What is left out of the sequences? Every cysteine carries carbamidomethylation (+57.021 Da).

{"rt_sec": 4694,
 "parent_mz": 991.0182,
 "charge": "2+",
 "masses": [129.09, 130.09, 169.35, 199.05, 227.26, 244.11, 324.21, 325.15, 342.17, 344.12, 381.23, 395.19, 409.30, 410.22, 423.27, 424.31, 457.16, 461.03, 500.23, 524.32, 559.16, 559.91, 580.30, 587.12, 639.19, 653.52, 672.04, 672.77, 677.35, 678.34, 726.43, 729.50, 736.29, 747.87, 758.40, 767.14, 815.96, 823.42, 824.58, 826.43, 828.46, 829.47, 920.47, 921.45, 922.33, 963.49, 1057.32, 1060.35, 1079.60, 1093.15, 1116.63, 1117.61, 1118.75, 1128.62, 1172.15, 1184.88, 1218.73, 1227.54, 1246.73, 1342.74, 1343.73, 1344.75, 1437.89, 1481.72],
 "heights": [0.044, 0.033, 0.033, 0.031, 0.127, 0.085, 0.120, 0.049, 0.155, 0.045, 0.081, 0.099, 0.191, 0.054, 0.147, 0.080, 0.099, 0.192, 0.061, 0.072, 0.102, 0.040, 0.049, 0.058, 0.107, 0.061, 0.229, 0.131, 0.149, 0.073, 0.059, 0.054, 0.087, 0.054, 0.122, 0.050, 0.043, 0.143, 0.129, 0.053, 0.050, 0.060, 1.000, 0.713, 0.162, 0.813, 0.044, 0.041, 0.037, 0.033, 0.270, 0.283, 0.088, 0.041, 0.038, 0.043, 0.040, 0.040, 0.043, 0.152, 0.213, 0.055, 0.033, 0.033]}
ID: [Gln->pyro-Glu]-QALLDDPEPVPPPEAGKPK
Estimated probability: 99%
Competing matches: none close
Precursor error: +0.7 ppm
Matched intensity: 47%
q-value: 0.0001
Protein: Hedgehog acyltransferase like, a isoform X1 (hhatla, A0AC58GJZ3)
Position in protein: 498-516
Observed mass: 1980.022 Da
Stretches of unproven order: Q1-L4, P9-V10, P13-E14, A15-K17, P18-K19
Annotation:
  244.11 y2+
  500.23 y5+
  726.43 y7+
  823.42 y8+
  920.47 y9+
  461.03 y9++
  1116.63 y11+
  559.16 y11++
  1342.74 y13+
  672.04 y13++
  729.50 y14++
  409.30 b4+
  524.32 b5+
  639.19 b6+
  736.29 b7+
  1481.72 b14+
  129.09 y1-H2O+
  381.23 a4+
  410.22 b4+ isotope
  921.45 y9+ isotope

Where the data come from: The sample is from Danio rerio. Experimental condition: material: extracellular vesicles. Proteins were subjected to digestion with trypsin. The measurements used LTQ Orbitrap as the mass spectrometer and HCD for fragmentation. Low-resolution MS/MS; allow 0.5 m/z on fragment masses.